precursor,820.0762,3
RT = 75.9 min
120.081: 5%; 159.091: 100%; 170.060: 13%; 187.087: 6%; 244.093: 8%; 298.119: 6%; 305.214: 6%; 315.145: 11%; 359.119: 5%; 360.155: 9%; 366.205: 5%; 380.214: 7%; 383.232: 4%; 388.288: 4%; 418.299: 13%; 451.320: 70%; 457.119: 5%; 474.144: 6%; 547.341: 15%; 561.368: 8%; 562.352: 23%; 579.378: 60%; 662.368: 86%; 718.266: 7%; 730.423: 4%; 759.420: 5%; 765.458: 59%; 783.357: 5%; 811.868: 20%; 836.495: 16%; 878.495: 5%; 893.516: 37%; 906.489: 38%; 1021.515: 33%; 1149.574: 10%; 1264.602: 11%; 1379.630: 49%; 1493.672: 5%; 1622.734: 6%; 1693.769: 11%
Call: (tmtpro)-IEDPFDQDDWGAWQK(tmtpro), 99%
Cleavages seen: 14 of 14
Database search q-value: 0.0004
From protein: Alpha-enolase (Eno1, P17182)
Location: 292-306
Species: Mus musculus
Neutral mass: 2457.207 Da
Peptide ends: one end was not made by the enzyme
Interpreted peaks:
120.081: 5% = immonium F; 159.091: 100% = immonium W; 170.060: 13% = ?; 187.087: 6% = ?; 244.093: 8% = int DQ; 298.119: 6% = ?; 305.214: 6% = intact tag; 315.145: 11% = int WQ; 359.119: 5% = int DQD; 360.155: 9% = int DPF; 366.205: 5% = ?; 380.214: 7% = ?; 383.232: 4% = y3²⁺; 388.288: 4% = ?; 418.299: 13% = b1; 451.320: 70% = y1; 457.119: 5% = ?; 474.144: 6% = int DQDD; 547.341: 15% = b2; 561.368: 8% = y2-H2O; 562.352: 23% = y2-NH3; 579.378: 60% = y2; 662.368: 86% = b3; 718.266: 7% = int PFDQDD; 730.423: 4% = ?; 759.420: 5% = b4; 765.458: 59% = y3; 783.357: 5% = ?; 811.868: 20% = ?; 836.495: 16% = y4; 878.495: 5% = a5; 893.516: 37% = y5; 906.489: 38% = b5; 1021.515: 33% = b6; 1149.574: 10% = b7; 1264.602: 11% = b8; 1379.630: 49% = b9; 1493.672: 5% = ?; 1622.734: 6% = b11; 1693.769: 11% = b12

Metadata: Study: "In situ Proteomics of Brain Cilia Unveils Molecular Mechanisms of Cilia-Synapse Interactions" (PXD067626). Species: Mus musculus. Sample details: extract: streptavidin-enriched biotinylated proteins. The digesting enzyme was trypsin. Fragmentation = HCD.